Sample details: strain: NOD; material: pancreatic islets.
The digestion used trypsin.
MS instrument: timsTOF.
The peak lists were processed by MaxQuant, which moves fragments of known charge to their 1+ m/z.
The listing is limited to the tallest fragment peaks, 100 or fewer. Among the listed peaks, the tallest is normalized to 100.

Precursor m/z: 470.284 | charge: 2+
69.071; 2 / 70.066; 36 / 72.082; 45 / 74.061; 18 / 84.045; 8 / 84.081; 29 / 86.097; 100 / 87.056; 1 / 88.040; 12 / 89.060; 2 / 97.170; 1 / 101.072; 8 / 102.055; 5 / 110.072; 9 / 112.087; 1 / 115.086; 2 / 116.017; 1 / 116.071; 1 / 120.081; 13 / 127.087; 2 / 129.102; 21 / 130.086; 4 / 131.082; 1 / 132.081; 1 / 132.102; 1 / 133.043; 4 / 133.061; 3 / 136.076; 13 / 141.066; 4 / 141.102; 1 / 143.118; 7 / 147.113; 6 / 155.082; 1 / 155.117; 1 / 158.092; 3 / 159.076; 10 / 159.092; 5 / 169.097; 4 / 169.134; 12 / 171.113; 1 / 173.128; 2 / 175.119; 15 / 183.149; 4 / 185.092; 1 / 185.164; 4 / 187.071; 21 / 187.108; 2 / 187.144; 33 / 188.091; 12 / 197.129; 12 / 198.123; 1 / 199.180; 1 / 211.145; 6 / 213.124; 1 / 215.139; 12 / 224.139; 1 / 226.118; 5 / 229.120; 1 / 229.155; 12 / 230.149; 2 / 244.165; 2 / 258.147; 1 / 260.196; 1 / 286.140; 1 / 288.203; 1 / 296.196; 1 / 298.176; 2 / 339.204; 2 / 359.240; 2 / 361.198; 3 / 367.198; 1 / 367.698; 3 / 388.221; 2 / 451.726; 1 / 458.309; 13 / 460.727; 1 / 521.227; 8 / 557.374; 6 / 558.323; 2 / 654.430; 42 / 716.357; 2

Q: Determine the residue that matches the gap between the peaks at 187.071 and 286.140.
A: The match is valine (V): gap 99.069, residue mass 99.068.

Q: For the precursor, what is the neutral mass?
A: Taking the proton mass 1.00728 off the m/z and then multiplying by 2 gives 938.553 Da.

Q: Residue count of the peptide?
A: Length: 9 residues.

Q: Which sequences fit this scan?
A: GEVPVVAIR 99%

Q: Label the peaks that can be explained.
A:
mz,ion
70.066,imm(P)
72.082,imm(V)
84.045,imm(E-H2O)
86.097,imm(L/I)
102.055,imm(E)
112.087,imm(R-NH3)
143.118,int. VA-CO
158.092,y1-NH3
159.076,a2
169.134,int. VP-CO
171.113,int. VA
175.119,y1
187.071,b2
197.129,int. VP
229.120,int. EV
258.147,a3
286.140,b3
288.203,y2
296.196,int. VPV
359.240,y3
458.309,y4
557.374,y5
654.430,y6

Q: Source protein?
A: Protein disulfide-isomerase A3 (Pdia3, P27773), residues 321 to 329.

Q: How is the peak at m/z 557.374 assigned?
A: Ion: y5. m/z: 557.374. Corresponds to the last 5 residues (VVAIR), charge 1+.

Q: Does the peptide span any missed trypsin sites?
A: No, none.

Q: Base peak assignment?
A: m/z 86.097 corresponds to imm(L/I), i.e. the immonium ion of leucine or isoleucine.